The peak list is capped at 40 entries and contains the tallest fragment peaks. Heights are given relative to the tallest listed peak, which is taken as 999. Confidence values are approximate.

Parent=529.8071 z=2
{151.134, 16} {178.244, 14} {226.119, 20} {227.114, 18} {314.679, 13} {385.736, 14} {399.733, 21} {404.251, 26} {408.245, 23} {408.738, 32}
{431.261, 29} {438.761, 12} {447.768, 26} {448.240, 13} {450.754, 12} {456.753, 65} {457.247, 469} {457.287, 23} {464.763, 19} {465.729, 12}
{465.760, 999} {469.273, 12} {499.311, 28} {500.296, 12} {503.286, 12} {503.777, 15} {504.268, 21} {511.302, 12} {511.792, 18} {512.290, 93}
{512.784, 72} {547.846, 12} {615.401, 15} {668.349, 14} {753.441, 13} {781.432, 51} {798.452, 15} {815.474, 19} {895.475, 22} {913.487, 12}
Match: SRVREGINK
Match probability: 90%
Also possible: none found
Modified residues: none | Molecular formula: C43H79N17O14 | Precursor mass error: +0.4 ppm | Intensity explained: 14% | Bond coverage: 5 of 8 | Organism: Homo sapiens | Order not shown by the fragments: S1-R2, V3-R4, G6-I7
What each peak is:
227.11 b2-17
314.68 b5^2+
399.73 b7^2+
408.25 y7^2+
431.26 y4
448.24 b8-17^2+
456.75 b8^2+
499.31 b4
668.35 b6-17
781.43 b7-17
798.45 b7
815.47 y7
895.48 b8-17

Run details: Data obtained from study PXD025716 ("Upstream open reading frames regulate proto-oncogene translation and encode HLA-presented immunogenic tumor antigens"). Sample from Homo sapiens. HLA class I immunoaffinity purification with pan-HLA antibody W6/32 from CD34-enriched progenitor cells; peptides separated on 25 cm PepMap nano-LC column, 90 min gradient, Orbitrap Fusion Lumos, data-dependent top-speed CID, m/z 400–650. Note that the peptides were measured with no protease digestion. Peptide fragmentation: CID.